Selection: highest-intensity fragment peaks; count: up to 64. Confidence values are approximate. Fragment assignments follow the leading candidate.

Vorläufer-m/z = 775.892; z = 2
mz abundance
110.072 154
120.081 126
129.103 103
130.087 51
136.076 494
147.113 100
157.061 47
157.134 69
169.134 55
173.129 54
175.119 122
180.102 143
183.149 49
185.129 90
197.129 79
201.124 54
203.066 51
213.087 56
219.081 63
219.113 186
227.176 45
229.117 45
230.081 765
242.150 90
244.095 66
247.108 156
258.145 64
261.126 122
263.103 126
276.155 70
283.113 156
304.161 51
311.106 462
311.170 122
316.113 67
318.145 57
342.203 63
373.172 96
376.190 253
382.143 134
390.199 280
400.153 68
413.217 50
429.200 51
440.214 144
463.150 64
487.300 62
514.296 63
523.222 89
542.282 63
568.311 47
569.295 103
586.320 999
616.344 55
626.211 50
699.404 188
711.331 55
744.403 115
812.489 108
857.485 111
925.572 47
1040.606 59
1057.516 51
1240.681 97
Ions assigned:
m/z 147.113: y1
m/z 276.155: y2
m/z 390.199: y3
m/z 586.320: y5
m/z 699.404: y6
m/z 812.489: y7
m/z 925.572: y8
m/z 1040.606: y9
m/z 1240.681: y11
m/z 311.106: b2
m/z 382.143: b3
m/z 626.211: b5
m/z 129.103: y1-H2O
m/z 130.087: y1-NH3
m/z 258.145: y2-H2O
m/z 373.172: y3-NH3
m/z 568.311: y5-H2O
m/z 569.295: y5-NH3
m/z 247.108: b2-CH4SO
m/z 318.145: b3-CH4SO
m/z 283.113: a2
m/z 169.134: PV-CO internal
m/z 197.129: PV internal
m/z 201.124: DI-CO internal
m/z 219.081: M[Oxidation]A internal
m/z 227.176: IL internal
m/z 229.117: DI internal
m/z 244.095: NE internal
m/z 311.170: PVN internal
m/z 316.113: AED internal
m/z 342.203: DIL internal
m/z 429.200: AEDI internal
m/z 440.214: PVNE internal
m/z 463.150: M[Oxidation]AED internal
m/z 136.076: immonium Y
Possible sequences:
- YM[Oxidation]AEDILLPVNEK | 99%
Elemental formula: C69H111N15O23S; Calculated monoisotopic mass: 1549.7698 Da; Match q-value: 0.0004; Measured neutral mass: 1549.769 Da; Order taken from the database: Y1-M2, P9-V10

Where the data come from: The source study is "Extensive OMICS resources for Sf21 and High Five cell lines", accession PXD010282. Organisms in this study: Spodoptera frugiperda and Trichoplusia ni. Experimental condition: strain: Sf21; material: cells; extract: tryptic peptides, high pH reversed-phase prefractionated; method: MaxQuant Andromeda peak list, HCD FTMS. The proteins were cleaved with trypsin. Peaks come from MaxQuant's processed lists, in which most multiply charged fragments are given as 1+.